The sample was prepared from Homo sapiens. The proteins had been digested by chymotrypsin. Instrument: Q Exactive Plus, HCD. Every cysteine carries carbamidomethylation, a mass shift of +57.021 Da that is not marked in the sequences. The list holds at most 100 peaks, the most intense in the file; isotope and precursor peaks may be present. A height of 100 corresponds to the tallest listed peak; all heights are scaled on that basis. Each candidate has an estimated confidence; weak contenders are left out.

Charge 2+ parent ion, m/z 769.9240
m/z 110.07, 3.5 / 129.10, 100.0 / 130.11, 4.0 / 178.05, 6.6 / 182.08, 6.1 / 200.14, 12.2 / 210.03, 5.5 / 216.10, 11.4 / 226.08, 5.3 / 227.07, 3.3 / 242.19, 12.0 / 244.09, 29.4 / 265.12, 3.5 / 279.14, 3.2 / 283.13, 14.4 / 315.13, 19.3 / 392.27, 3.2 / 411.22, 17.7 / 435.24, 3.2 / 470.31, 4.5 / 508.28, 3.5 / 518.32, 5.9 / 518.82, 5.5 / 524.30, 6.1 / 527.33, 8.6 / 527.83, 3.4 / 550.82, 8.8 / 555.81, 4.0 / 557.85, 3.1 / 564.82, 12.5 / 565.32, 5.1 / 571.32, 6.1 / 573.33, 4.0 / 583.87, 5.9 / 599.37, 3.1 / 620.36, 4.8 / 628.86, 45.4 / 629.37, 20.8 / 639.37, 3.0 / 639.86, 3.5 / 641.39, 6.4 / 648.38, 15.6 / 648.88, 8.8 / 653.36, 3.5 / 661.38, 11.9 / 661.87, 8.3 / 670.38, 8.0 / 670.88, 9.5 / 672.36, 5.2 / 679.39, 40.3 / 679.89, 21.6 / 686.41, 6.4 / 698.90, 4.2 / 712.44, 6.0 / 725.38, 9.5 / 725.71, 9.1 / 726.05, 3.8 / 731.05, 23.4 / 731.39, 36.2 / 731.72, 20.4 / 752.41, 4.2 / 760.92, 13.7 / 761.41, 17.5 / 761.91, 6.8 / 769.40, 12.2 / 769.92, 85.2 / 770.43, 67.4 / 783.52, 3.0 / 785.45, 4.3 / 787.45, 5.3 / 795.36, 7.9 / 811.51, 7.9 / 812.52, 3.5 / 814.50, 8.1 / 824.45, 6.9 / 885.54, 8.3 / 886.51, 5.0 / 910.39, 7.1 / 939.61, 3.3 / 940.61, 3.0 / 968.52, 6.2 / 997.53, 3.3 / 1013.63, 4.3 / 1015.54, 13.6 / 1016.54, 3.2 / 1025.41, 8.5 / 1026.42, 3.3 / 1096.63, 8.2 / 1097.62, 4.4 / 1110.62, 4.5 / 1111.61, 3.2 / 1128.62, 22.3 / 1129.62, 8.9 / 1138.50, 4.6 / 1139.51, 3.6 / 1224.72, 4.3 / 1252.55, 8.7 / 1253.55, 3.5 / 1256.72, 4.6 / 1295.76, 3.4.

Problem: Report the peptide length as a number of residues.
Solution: 13 residues.

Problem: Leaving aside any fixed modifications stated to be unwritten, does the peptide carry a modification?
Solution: The answer is no.

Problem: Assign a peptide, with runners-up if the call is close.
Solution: NEAKKTLTELKTY (0.99)

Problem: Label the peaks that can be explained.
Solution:
182.08  y(1)
283.13  y(2)
411.22  y(3)
524.30  y(4)
968.52  y(8)
1096.63  y(9)
1224.72  y(10)
1295.76  y(11)
648.38  y(11)++
244.09  b(2)
315.13  b(3)
571.32  b(5)
672.36  b(6)
785.45  b(7)
1015.54  b(9)
508.28  b(9)++
1128.62  b(10)
564.82  b(10)++
1256.72  b(11)
628.86  b(11)++
679.39  b(12)++
265.12  y(2)-H2O
639.37  y(11)-H2O++
639.86  y(11)-NH3++
226.08  b(2)-H2O
227.07  b(2)-NH3
435.24  b(8)-NH3++
997.53  b(9)-H2O
1110.62  b(10)-H2O
555.81  b(10)-H2O++
620.36  b(11)-NH3++
670.38  b(12)-H2O++
670.88  b(12)-NH3++
216.10  a(2)
760.92  precursor-H2O++
761.41  precursor-NH3++
769.92  precursor++
200.14  AK internal
242.19  LK internal
565.32  b(10)++ iso1
629.37  b(11)++ iso1
648.88  y(11)++ iso1
679.89  b(12)++ iso1
761.91  precursor-NH3++ iso1
770.43  precursor++ iso1
1016.54  b(9) iso1
1097.62  y(9) iso1
1129.62  b(10) iso1

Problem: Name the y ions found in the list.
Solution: y1, y2, y3, y4, y8, y9, y10 and y11.